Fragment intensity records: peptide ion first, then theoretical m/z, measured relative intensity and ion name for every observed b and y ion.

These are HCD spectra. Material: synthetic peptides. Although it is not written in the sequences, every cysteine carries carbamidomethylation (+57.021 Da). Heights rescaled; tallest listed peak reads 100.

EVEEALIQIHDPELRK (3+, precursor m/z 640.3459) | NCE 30
147.1128=45 y(1)
229.1183=38 b(2)
321.7003=11 y(5)++
358.1609=8 b(3)
416.2980=11 y(3)
447.7432=8 y(7)++
504.2853=8 y(8)++
568.3146=46 y(9)++
624.8566=81 y(10)++
642.3933=60 y(5)
681.3986=70 y(11)++
716.9172=100 y(12)++
757.4203=12 y(6)
781.4385=58 y(13)++
845.9598=80 y(14)++
894.4792=26 y(7)
895.4940=10 y(15)++
1007.5632=16 y(8)

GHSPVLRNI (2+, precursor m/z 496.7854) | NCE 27
132.1019=1 y(1)
195.0876=73 b(2)
246.1448=1 y(2)
282.1197=45 b(3)
356.2292=3 y(6)++
374.2166=1 b(7)++
399.7452=1 y(7)++
402.2459=3 y(3)
431.2381=7 b(8)++
468.2747=4 y(8)++
478.2408=1 b(5)
515.3300=3 y(4)
591.3250=1 b(6)
614.3984=2 y(5)
711.4512=100 y(6)
747.4260=1 b(7)
798.4832=71 y(7)
861.4689=1 b(8)

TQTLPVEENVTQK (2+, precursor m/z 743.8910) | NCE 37
147.1128=6 y(1)
230.1135=100 b(2)
275.1714=4 y(2)
331.1612=55 b(3)
376.2191=22 y(3)
475.2875=8 y(4)
522.2720=8 y(9)++
589.3304=15 y(5)
718.3730=11 y(6)
847.4156=20 y(7)
946.4840=8 y(8)
1043.5367=59 y(9)
1156.6208=4 y(10)
1257.6685=4 y(11)

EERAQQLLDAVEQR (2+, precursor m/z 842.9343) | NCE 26
175.1190=11 y(1)
303.1775=49 y(2)
415.1936=10 b(3)
432.2201=2 y(3)
577.7936=2 b(10)++
602.3256=100 y(5)
614.2892=2 b(5)
713.8917=29 y(12)++
717.3526=8 y(6)
742.3478=1 b(6)
778.4130=93 y(13)++
830.4366=6 y(7)
855.4319=2 b(7)
943.5208=5 y(8)
968.5160=6 b(8)
1071.5793=2 y(9)
1083.5430=80 b(9)
1154.5801=4 b(10)
1270.6750=6 y(11)
1382.6910=32 b(12)
1510.7496=5 b(13)

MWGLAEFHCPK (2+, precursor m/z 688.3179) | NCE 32
147.1128=29 y(1)
244.1656=100 y(2)
318.1271=30 b(2)
375.1485=45 b(3)
404.1962=23 y(3)
529.7581=7 y(9)++
541.2551=15 y(4)
559.2697=6 b(5)
622.7977=7 y(10)++
817.3661=14 y(6)
888.4033=45 y(7)
1001.4873=16 y(8)
1058.5088=80 y(9)
1244.5881=14 y(10)